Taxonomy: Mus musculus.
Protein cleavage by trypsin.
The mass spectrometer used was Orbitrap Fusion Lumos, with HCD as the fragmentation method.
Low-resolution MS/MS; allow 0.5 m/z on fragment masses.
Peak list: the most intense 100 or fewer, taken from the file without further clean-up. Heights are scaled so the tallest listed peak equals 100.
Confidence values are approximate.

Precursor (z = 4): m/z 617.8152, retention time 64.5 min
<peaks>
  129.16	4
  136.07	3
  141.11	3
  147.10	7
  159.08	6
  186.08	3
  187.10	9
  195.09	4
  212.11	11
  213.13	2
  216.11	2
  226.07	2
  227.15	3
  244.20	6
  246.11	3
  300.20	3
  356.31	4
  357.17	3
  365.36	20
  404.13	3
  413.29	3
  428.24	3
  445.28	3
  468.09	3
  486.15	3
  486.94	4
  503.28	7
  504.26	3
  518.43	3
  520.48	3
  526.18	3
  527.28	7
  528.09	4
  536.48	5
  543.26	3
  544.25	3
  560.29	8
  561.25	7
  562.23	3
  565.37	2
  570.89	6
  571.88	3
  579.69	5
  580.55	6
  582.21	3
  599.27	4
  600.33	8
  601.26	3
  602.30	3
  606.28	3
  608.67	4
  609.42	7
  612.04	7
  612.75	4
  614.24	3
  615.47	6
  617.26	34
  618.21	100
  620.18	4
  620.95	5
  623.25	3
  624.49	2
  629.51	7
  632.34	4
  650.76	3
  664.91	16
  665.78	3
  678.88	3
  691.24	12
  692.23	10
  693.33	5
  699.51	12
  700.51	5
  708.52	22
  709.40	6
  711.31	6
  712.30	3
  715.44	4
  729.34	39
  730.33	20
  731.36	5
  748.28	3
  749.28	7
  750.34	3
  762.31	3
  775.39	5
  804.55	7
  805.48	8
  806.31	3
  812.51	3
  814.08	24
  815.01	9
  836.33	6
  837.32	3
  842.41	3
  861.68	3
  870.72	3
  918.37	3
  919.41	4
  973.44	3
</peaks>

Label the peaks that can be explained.
141.11 [a2], 147.10 [y1], 227.15 [y2-17], 244.20 [y2], 365.36 [y7^2], 486.94 [b10^2], 503.28 [y5], 504.26 [y5 13C], 536.48 [b11^2], 579.69 [b12^2], 606.28 [y12^2], 614.24 [y6-18], 629.51 [b13^2], 632.34 [y6], 664.91 [b14^2], 699.51 [y14^2], 708.52 [b15^2], 711.31 [y7-18], 729.34 [y7], 730.33 [y7 13C], 749.28 [y15^2], 814.08 [b17^2], 842.41 [y8], 870.72 [b18^2]

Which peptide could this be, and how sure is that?
1. APHKGPPGDDVSVASPNIPETGTPK 99%

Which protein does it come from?
HBS1-like protein (Hbs1l, Q69ZS7), residues 188 to 212.

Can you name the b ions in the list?
b10, b11, b12, b13, b14, b15, b17 and b18.

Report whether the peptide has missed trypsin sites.
Total missed: 1 (after K4).